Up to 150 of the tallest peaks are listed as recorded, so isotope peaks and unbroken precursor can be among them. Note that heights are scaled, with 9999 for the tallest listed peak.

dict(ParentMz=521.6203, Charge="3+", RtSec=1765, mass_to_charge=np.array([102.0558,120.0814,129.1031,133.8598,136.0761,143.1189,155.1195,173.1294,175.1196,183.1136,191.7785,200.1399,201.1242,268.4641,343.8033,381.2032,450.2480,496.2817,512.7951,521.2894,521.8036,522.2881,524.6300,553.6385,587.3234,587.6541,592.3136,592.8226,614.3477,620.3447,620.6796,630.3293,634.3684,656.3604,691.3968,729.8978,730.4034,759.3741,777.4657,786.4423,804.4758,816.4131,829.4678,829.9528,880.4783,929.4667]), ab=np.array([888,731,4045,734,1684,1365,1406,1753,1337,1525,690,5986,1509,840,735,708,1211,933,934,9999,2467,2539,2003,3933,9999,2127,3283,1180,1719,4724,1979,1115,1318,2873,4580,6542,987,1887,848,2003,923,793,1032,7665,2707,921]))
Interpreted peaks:
m/z 102.0558: imm(E)
m/z 120.0814: imm(F)
m/z 175.1196: y1
m/z 450.2480: y3
m/z 630.3293: b6
m/z 634.3684: y5
m/z 691.3968: y6
m/z 759.3741: b7
m/z 804.4758: y7
Best hit: LKDMAAELGIAQFR
Reliability: 90%
Formula: C69H115N19O20S
Calculated monoisotopic mass: 1561.8286 Da
Explained intensity: 13%
Bond coverage: 6 of 13
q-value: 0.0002
Observed mass: 1561.839 Da

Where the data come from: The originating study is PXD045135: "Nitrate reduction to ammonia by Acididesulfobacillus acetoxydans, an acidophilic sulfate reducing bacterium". The sample analysed here came from Acididesulfobacillus acetoxydans. Acididesulfobacillus acetoxydans, an acidophilic sulfate reducer, was grown with nitrate or sulfate as electron acceptor to find enzymes of dissimilatory nitrate reduction to ammonium. Comparative proteomics of four biological replicates per condition was performed. Conditions of this sample: strain: DSM 29876; material: cells; medium: anoxic basal medium with glycerol and yeast extract; time: mid-exponential phase; treatment: sulfate as electron acceptor (20 mM sulfate). The protease here was trypsin. Spectra were recorded on Orbitrap Exploris 480 using HCD fragmentation.